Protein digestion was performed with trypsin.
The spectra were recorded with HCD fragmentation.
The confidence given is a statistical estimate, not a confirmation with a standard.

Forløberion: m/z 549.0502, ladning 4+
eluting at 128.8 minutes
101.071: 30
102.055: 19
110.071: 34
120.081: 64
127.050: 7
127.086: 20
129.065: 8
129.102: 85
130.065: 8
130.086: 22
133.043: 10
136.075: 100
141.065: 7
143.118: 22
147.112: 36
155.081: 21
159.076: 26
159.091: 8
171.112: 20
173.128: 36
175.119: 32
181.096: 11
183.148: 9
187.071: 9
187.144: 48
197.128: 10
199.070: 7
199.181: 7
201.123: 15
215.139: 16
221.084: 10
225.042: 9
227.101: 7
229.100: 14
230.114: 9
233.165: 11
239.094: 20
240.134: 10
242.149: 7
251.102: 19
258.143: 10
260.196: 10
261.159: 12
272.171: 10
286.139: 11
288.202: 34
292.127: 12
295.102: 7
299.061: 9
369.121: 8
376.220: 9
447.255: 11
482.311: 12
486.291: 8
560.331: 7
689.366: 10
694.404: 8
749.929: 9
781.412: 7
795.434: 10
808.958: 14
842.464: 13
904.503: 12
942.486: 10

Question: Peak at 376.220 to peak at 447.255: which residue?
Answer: The observed gap, 71.035, agrees with the residue mass of alanine (A), 71.037.

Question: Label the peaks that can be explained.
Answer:
- 147.112: y1
- 376.220: y3
- 447.255: y4
- 560.331: y5
- 904.503: y8
- 694.404: y12 2+
- 808.958: y14 2+
- 171.112: b2
- 286.139: b3
- 129.102: y1-H2O
- 130.086: y1-NH3
- 749.929: y13-NH3 2+
- 143.118: a2
- 258.143: a3
- 101.071: imm. Q
- 102.055: imm. E
- 136.075: imm. Y

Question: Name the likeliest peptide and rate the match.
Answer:
1) LGDYQTQLEKLSKEIATQK - 0.99

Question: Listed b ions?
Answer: b2 and b3.